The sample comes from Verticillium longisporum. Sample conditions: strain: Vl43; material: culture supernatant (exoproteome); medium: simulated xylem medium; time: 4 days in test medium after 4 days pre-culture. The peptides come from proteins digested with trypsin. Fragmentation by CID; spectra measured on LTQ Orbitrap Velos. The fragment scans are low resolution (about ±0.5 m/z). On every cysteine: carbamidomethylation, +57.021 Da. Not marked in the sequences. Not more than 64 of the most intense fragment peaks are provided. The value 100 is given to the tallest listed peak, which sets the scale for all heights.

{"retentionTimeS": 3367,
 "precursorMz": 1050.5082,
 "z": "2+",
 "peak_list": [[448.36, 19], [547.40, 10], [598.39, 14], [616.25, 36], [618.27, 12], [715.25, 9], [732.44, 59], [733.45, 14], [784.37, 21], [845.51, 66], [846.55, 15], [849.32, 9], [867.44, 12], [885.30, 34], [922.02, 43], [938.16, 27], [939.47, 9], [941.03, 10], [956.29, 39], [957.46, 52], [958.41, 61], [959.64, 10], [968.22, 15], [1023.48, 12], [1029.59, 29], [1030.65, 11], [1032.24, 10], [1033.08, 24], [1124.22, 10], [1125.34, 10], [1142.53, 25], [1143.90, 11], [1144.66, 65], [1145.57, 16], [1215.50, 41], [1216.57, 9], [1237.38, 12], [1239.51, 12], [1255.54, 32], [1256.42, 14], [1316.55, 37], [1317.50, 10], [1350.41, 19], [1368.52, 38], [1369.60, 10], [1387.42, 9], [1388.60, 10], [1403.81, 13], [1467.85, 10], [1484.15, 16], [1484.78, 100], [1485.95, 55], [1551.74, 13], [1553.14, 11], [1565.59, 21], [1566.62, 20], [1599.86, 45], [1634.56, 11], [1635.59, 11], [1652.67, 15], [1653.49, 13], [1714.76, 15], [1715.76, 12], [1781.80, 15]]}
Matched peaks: 448.36 y4; 547.40 y5; 618.27 y6; 732.44 y7; 845.51 y8; 958.41 y9; 1029.59 y10; 1144.66 y11; 1215.50 y12; 1316.55 y13; 1484.78 y15; 1599.86 y16; 1714.76 y17; 922.02 y19 2+; 957.46 y20 2+; 616.25 b7; 784.37 b9; 885.30 b10; 956.29 b11; 1142.53 b13; 1255.54 b14; 1368.52 b15; 1652.67 b18; 1781.80 b19; 1467.85 y15-NH3; 598.39 b7-H2O; 867.44 b10-H2O; 1237.38 b14-H2O; 733.45 y7 M+1; 846.55 y8 M+1; 1030.65 y10 M+1; 1145.57 y11 M+1; 1216.57 y12 M+1; 1256.42 b14 M+1; 1317.50 y13 M+1; 1369.60 b15 M+1; 1485.95 y15 M+1; 1653.49 b18 M+1; 1715.76 y17 M+1
Top hit: DAAGADDPATADAIINAVETAK, confident
PTMs: none
Molecular formula: C87H142N24O36
Mass error: -0.0 ppm
Share of listed intensity explained: 77%
Cleavages seen: 16 of 21